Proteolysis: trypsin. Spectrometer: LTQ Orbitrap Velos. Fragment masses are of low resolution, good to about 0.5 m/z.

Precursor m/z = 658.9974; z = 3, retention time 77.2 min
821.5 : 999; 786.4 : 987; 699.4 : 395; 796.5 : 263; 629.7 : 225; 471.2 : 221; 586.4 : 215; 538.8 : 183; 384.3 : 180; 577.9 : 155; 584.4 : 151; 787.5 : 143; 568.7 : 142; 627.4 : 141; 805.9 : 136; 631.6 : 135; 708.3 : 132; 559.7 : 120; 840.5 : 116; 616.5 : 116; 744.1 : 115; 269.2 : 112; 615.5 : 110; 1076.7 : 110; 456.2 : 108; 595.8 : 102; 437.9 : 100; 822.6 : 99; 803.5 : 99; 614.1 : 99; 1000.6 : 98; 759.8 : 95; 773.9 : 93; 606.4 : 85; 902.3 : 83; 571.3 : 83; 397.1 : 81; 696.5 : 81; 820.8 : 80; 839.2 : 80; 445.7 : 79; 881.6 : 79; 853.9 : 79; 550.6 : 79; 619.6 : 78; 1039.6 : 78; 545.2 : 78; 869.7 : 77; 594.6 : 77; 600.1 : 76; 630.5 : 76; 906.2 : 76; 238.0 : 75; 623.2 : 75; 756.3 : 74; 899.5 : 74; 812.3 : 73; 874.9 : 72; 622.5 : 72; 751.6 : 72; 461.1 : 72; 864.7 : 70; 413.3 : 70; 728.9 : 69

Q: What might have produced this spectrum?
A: AVGHLDDLPGTLSDLSDLH (99%)

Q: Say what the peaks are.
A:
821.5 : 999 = b8; 786.4 : 987 = y7; 699.4 : 395 = y6; 796.5 : 263 = b16^2; 629.7 : 225 = unknown; 471.2 : 221 = y4; 586.4 : 215 = b12-18^2; 538.8 : 183 = b11^2; 384.3 : 180 = y3; 577.9 : 155 = y11^2; 584.4 : 151 = y5; 787.5 : 143 = y7 13C; 568.7 : 142 = unknown; 627.4 : 141 = unknown; 805.9 : 136 = y15^2; 631.6 : 135 = unknown; 708.3 : 132 = b7; 559.7 : 120 = unknown; 840.5 : 116 = unknown; 616.5 : 116 = unknown; 744.1 : 115 = b15-18^2; 269.2 : 112 = y2; 615.5 : 110 = unknown; 1076.7 : 110 = unknown; 456.2 : 108 = unknown; 595.8 : 102 = unknown; 437.9 : 100 = unknown; 822.6 : 99 = b8 13C; 803.5 : 99 = b8-18; 614.1 : 99 = unknown; 1000.6 : 98 = y9; 759.8 : 95 = unknown; 773.9 : 93 = unknown; 606.4 : 85 = unknown; 902.3 : 83 = unknown; 571.3 : 83 = unknown; 397.1 : 81 = unknown; 696.5 : 81 = b14^2; 820.8 : 80 = unknown; 839.2 : 80 = unknown; 445.7 : 79 = unknown; 881.6 : 79 = y8-18; 853.9 : 79 = b17^2; 550.6 : 79 = unknown; 619.6 : 78 = unknown; 1039.6 : 78 = y10-18; 545.2 : 78 = unknown; 869.7 : 77 = unknown; 594.6 : 77 = unknown; 600.1 : 76 = unknown; 630.5 : 76 = unknown; 906.2 : 76 = unknown; 238.0 : 75 = unknown; 623.2 : 75 = unknown; 756.3 : 74 = unknown; 899.5 : 74 = y8; 812.3 : 73 = unknown; 874.9 : 72 = unknown; 622.5 : 72 = unknown; 751.6 : 72 = unknown; 461.1 : 72 = unknown; 864.7 : 70 = unknown; 413.3 : 70 = unknown; 728.9 : 69 = unknown

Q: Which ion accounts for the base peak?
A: It is b8 at m/z 821.5: the first 8 residues (AVGHLDDL), charge 1+.

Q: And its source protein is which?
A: Hemoglobin subunit alpha-1/2 (P68240), residues 70 to 88 (shared; other genes: 5).

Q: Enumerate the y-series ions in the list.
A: y2, y3, y4, y5, y6, y7, y8, y9, y11 and y15.

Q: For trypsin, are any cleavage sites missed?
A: None.